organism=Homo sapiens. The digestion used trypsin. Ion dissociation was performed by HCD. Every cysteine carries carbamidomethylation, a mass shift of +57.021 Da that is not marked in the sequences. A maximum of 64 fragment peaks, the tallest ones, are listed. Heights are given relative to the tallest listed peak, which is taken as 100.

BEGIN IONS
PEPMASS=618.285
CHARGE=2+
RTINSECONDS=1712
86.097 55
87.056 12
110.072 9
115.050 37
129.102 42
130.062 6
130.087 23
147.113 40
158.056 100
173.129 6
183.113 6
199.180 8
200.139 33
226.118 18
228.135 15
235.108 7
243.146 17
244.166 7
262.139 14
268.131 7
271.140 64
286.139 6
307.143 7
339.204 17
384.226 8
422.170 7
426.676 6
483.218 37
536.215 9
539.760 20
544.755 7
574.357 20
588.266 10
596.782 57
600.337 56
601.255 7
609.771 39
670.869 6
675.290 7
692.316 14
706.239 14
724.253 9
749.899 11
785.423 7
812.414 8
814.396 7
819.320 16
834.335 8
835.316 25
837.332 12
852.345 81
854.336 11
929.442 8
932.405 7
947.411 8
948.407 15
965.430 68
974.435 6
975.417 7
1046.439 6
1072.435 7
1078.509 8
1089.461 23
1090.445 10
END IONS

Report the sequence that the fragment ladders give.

Precursor record: m/z 618.285 | charge 2+ | neutral mass 1234.555 Da.

From the C-terminus, the y series, with water plus one proton (19.018) as its origin:
y1 147.113: +128.095 = K
y2 262.139: +115.026 = D
y3 422.170: +160.031 = C(+57.02)
y4 536.215: +114.045 = N
y5 692.316: +156.101 = R
y6 852.345: +160.029 = C(+57.02)
y7 965.430: +113.085 = L/I
y8 1078.509: +113.079 = L/I
From the last y ion to the intact peptide (MH+): 157.05 = N with the terminal +43.01

Starting from a proton (1.007), the b series reads from the N-terminus:
b1 158.056: +157.049 = N with the terminal +43.01
b2 271.140: +113.084 = L/I
b3 384.226: +113.086 = L/I
b 814.396: +430.170 = residues left unassigned
b 974.435: +160.039 = C(+57.02)
b 1089.461: +115.026 = D
MH+ - H2O - last b ion: 128.09 = K

The matched sequence, [Carbamyl]-NIICRNCDK, has a theoretical mass of 1234.555 Da. The ladders do not distinguish L from I.

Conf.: 0.99
Annotated peaks: y_1 = 147.113 | y_2 = 262.139 | y_3 = 422.170 | y_4 = 536.215 | y_5 = 692.316 | y_6 = 852.345 | y_6²⁺ = 426.676 | y_7 = 965.430 | y_7²⁺ = 483.218 | y_8 = 1078.509 | y_8²⁺ = 539.760 | b_1 = 158.056 | b_2 = 271.140 | b_3 = 384.226 | b_6 = 814.396 | b_7 = 974.435 | b_8 = 1089.461 | y_1-H2O = 129.102 | y_1-NH3 = 130.087 | y_5-NH3 = 675.290 | y_6-H2O = 834.335 | y_6-NH3 = 835.316 | y_7-H2O = 947.411 | y_7-NH3 = 948.407 | b_8-NH3 = 1072.435 | a_1 = 130.062 | a_2 = 243.146 | prec-NH3²⁺ = 609.771 | immonium L/I = 86.097 | immonium N = 87.056